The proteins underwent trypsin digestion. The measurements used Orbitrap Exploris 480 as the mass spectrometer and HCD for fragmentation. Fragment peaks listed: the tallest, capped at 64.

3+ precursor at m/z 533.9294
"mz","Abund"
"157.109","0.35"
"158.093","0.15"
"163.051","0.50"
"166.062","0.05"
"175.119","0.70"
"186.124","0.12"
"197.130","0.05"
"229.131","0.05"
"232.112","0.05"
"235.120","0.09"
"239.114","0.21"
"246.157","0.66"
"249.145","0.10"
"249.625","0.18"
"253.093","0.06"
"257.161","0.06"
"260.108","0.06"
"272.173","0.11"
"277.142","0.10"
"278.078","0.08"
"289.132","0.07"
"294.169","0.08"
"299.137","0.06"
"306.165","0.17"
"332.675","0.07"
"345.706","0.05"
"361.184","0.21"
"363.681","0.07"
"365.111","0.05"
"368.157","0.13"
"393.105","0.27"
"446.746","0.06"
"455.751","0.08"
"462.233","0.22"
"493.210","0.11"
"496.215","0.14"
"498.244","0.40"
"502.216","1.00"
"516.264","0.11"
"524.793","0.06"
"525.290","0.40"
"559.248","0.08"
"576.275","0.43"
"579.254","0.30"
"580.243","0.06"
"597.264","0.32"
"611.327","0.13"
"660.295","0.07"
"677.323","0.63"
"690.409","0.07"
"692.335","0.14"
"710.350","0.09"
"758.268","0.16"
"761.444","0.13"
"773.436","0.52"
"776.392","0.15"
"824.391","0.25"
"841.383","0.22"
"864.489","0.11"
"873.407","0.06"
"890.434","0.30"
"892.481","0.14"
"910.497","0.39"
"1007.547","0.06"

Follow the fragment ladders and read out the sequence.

Precursor (3+) at m/z 533.9294: neutral mass 1598.766 Da.

y ions in order from the C-terminus, measured from water plus a proton (19.018):
y1 175.119: +156.101 = R
y2 246.157: +71.038 = A
y4 462.233: +216.076 = possibly D + T, or E + S
y5 576.275: +114.042 = N
y6 677.323: +101.048 = T
y7 776.392: +99.069 = V
y8 890.434: +114.042 = N
Going from the last y ion to the whole peptide (MH+): 709.34 = a stretch of undetermined residues

From a start of one proton (1.007), the b ions read from the N-terminal end:
b2 239.114: +238.107 = possibly H + T
b3 368.157: +129.043 = E
b4 496.215: +128.058 = Q
b5 597.264: +101.049 = T
b6 710.350: +113.086 = L/I
b7 824.391: +114.041 = N

From these steps alone: {238.107}EQTLNVTN{216.076}AR. I and L are not distinguished.

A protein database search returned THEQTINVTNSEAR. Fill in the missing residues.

238.107 = TH (calculated 238.107)
216.076 = SE (calculated 216.075)
Whole peptide: calculated 1598.765 Da, measured 1598.766.

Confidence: very high
Fragment assignments:
- 175.12: y1
- 246.16: y2
- 462.23: y4
- 576.28: y5
- 677.32: y6
- 776.39: y7
- 890.43: y8
- 239.11: b2
- 368.16: b3
- 496.22: b4
- 597.26: b5
- 299.14: b5(2+)
- 710.35: b6
- 824.39: b7
- 157.11: y1-18
- 158.09: y1-17
- 229.13: y2-17
- 559.25: y5-17
- 660.30: y6-17
- 873.41: y8-17
- 579.25: b5-18
- 580.24: b5-17
- 692.34: b6-18
Probable co-eluting peptide: RHPSVLAMR [z=2] - b2 294.17, b6 690.41, b7 761.44, y7 773.44, b8 892.48, y8 910.50